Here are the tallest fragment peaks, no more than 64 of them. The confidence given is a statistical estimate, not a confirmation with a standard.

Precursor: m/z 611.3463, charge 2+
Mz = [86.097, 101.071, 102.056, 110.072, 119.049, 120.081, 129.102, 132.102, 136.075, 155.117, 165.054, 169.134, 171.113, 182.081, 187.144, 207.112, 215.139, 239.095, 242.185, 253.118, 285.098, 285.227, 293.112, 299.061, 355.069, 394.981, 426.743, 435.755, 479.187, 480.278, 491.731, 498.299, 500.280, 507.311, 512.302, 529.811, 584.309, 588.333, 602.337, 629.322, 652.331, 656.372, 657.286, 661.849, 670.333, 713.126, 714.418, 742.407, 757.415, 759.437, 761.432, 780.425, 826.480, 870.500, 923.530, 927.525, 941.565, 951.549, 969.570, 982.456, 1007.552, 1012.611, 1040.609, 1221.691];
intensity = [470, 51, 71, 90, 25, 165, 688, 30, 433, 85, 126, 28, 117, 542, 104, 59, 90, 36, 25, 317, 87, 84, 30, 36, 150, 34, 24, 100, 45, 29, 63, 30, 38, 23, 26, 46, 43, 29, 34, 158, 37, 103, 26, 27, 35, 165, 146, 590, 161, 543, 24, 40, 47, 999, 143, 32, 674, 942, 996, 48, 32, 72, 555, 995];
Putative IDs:
1. LTERELKVAY: 99%
Formula: C55H92N14O17
Backbone bonds with an ion: 7 of 9
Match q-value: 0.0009
Precursor neutral mass: 1220.678 Da
Residues whose order the peaks leave open: L1-T2, E3-R4
Interpreted peaks:
86.097 → L/I immonium
102.056 → E immonium
136.075 → Y immonium
171.113 → internal VA
182.081 → y1
187.144 → a2
215.139 → b2
242.185 → internal LK
253.118 → y2
435.755 → b7²⁺
480.278 → y4
500.280 → b4
602.337 → prec-H2O²⁺
629.322 → b5
714.418 → a6
742.407 → b6
870.500 → b7
969.570 → b8
1007.552 → y8
1012.611 → a9
1040.609 → b9

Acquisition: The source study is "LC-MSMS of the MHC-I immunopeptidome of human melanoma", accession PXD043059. Sample from Homo sapiens. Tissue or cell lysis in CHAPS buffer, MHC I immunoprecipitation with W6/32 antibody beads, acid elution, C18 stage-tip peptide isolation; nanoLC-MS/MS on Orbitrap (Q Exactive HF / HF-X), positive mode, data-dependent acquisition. The peptides under study were measured in the absence of a protease digestion step.